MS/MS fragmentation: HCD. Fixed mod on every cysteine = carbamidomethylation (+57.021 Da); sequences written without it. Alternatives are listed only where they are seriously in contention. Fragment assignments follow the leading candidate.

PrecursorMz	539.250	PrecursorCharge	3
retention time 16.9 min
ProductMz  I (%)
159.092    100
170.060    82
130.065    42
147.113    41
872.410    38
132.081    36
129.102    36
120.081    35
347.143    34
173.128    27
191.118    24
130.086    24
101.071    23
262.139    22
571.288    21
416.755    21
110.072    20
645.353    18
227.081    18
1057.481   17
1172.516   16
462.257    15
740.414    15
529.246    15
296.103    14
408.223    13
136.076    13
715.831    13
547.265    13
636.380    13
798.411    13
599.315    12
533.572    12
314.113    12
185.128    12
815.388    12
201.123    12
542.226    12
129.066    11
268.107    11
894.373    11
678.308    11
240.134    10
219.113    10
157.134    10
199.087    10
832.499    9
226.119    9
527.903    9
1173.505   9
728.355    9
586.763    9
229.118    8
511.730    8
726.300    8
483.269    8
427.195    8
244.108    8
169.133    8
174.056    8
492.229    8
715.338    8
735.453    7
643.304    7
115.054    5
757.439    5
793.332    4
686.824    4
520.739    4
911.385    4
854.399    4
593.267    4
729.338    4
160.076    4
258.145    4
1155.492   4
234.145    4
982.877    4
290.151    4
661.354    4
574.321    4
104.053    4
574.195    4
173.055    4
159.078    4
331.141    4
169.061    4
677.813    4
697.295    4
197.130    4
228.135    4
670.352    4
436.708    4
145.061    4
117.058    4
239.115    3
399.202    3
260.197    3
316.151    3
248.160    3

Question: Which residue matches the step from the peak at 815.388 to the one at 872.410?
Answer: With a residue mass of 57.021, glycine (G) matches the gap of 57.022.

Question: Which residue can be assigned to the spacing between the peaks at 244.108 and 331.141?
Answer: The two peaks differ by 87.033; this matches serine (S), residue mass 87.032.

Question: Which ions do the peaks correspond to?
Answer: y1 +K = 147.113, y2 +D = 262.139, y4 +TV = 462.257, y5 +H = 599.315, y6 +E = 728.355, y7 +S = 815.388, y8 +G = 872.410, y8++ = 436.708, y10 +GQ = 1057.481, y10++ = 529.246, y11 +D = 1172.516, y11++ = 586.763, y12++ +L = 643.304, y13++ +S = 686.824, y14++ +G = 715.338, b2 +WG = 244.108, b3 +S = 331.141, b13++ = 677.813, y1-H2O = 129.102, y1-NH3 = 130.086, y8-H2O = 854.399, y9-NH3++ = 492.229, y10-NH3++ = 520.739, y11-NH3 = 1155.492, y13-NH3++ = 678.308, precursor-NH3+++ = 533.572, internal GSL-H2O = 240.134, internal GSL = 258.145, internal SLD = 316.151, Q immonium = 101.071, H immonium = 110.072, W immonium = 159.092

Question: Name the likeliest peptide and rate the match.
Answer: WGSLDGQGSEHTVDK, probability 99%